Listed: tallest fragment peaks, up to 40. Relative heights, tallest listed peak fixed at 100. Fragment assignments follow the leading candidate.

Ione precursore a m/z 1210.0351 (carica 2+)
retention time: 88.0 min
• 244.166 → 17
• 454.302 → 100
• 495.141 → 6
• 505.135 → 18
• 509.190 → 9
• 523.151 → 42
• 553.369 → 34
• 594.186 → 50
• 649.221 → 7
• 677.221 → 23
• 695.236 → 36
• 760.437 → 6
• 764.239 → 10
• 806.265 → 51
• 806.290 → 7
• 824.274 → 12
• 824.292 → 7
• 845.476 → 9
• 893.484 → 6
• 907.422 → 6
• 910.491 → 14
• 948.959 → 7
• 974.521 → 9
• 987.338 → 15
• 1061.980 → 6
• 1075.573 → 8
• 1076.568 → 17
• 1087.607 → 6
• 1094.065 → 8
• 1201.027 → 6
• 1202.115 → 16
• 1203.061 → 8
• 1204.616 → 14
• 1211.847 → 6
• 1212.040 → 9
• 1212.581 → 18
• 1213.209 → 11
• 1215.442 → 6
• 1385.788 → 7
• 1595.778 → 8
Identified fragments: 244.166 y2; 454.302 y4; 553.369 y5; 845.476 y7; 974.521 y8; 1075.573 y9; 1204.616 y10; 1595.778 y13; 948.959 y16²⁺; 523.151 b4; 594.186 b5; 695.236 b6; 824.274 b7; 987.338 b8; 1215.442 b10; 505.135 b4-H2O; 677.221 b6-H2O; 806.265 b7-H2O; 1201.027 precursor-H2O²⁺; 509.190 TEYD internal
Call: C[Pyro-carbamidomethyl]DTYATEYDLETEEYVPLPK, probability 70%
Measured neutral mass: 2418.056 Da

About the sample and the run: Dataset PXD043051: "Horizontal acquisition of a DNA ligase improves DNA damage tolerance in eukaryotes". Taxon: Adineta vaga. Experimental condition: material: whole animal soluble protein extract. The digest was prepared with trypsin. The instrument in this experiment was timsTOF Pro.